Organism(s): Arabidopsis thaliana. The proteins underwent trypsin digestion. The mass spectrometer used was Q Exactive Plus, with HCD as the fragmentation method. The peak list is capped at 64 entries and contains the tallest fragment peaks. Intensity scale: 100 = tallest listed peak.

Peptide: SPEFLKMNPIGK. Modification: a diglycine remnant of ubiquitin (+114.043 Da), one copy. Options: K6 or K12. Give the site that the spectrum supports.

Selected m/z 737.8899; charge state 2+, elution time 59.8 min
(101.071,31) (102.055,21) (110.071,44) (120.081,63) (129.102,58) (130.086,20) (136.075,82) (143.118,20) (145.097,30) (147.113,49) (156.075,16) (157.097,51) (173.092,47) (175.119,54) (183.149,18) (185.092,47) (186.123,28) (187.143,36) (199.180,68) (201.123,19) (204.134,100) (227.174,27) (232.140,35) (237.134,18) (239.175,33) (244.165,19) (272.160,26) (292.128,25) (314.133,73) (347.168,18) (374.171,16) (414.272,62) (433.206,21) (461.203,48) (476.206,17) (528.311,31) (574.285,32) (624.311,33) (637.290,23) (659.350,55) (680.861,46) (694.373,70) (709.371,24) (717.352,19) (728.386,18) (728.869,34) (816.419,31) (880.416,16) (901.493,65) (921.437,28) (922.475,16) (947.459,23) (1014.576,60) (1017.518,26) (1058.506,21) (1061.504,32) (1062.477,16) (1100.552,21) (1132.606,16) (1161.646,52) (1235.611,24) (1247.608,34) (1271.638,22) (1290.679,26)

K6 is the site: SPEFLK(+114.04)MNPIGK. Compatible with y2 at 204.134, y4 at 414.272 and y6 at 659.350: K6. Not compatible: K12.

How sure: firm
Assigned peaks: y2 at 204.13, b3 at 314.13, y11++ at 694.37, y7 at 901.49, imm(F) at 120.08, y4 at 414.27, y8 at 1014.58, y1-H2O at 129.10, y6 at 659.35, y9 at 1161.65, a2 at 157.10, y1 at 147.11, b4 at 461.20, b2 at 185.09, b8 at 1061.50, b5 at 574.29, y5 at 528.31, b6 at 816.42, y2-H2O at 186.12, y10 at 1290.68, b7 at 947.46, b10 at 1271.64, a4 at 433.21, imm(E) at 102.06, y1-NH3 at 130.09, int. PEF at 374.17